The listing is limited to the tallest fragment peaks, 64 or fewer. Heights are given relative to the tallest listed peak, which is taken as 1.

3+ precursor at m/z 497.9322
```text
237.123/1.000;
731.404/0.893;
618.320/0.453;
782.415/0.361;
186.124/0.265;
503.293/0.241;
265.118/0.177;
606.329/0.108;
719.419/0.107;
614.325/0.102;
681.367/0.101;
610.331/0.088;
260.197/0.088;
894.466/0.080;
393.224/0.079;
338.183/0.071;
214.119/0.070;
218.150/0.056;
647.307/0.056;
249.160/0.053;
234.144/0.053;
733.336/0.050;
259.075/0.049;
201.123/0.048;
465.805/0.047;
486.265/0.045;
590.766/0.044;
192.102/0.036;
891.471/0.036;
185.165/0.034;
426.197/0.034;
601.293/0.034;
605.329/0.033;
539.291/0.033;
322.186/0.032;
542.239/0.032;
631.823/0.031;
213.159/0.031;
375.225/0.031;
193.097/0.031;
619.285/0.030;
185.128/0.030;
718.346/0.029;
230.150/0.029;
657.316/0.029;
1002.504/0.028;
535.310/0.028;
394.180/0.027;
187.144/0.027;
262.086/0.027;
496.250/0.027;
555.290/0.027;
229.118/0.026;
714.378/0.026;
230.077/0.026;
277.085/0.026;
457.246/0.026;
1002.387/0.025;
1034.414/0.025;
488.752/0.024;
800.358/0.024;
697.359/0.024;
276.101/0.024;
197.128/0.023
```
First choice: TKADNDKLGMSLAK, probability 90%
Precursor mass error: -1.0 ppm; Matched intensity: 7%; Backbone bonds with an ion: 4 of 13; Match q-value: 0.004; Source protein: Elongation factor G (fusA-1, Q8KAG9); Organism: Chlorobaculum tepidum; Residues whose order the peaks leave open: T1-K2, A3-K7, G9-L12, A13-K14
Peaks accounted for:
y2 218.15
y6 606.33
y7 719.42
y12^2 631.82
b2 230.15
y2-17 201.12
Apparently also in the isolation window: TYIDNTIR, 2+, precursor 498.26. Ions: b2 265.12, y4 503.29, y5 618.32, y6 731.40, y7 894.47

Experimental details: Sample from Chlorobaculum tepidum TLS. Recorded for this sample: material: whole cell lysate; time: 40 hours post incubation. The protease here was trypsin. Fragmentation = HCD.